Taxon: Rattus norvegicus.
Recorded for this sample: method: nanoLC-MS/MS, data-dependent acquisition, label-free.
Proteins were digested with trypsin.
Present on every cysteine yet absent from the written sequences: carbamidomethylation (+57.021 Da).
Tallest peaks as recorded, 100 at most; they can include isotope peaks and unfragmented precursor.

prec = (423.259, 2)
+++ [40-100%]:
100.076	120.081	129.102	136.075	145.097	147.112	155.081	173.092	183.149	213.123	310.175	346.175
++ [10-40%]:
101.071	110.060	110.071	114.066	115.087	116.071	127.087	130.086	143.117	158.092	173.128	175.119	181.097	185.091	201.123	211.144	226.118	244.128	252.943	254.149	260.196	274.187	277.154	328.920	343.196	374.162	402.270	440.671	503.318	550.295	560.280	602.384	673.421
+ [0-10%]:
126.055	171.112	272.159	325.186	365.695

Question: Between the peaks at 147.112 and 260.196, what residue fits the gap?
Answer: gap=113.084; residue=leucine or isoleucine (L/I); residue mass=113.084

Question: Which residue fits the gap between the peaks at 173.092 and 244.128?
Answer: Difference 71.036, in line with alanine (A) (residue mass 71.037).

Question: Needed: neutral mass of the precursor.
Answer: First m/z − 1.00728, then × 2: 844.503 Da.

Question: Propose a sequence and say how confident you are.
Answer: ATAVTAALK 99%

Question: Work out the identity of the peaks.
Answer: a2+ 145.097, b2+ 173.092, b2-H2O+ 155.081, y1+ 147.112, y1-H2O+ 129.102, b3+ 244.128, y1-NH3+ 130.086, y2+ 260.196, y5+ 503.318, b3-H2O+ 226.118, y6+ 602.384, b4+ 343.196, y7+ 673.421, int. TAV-H2O 254.149, y4+ 402.270, int. TAV 272.159, b4-H2O+ 325.186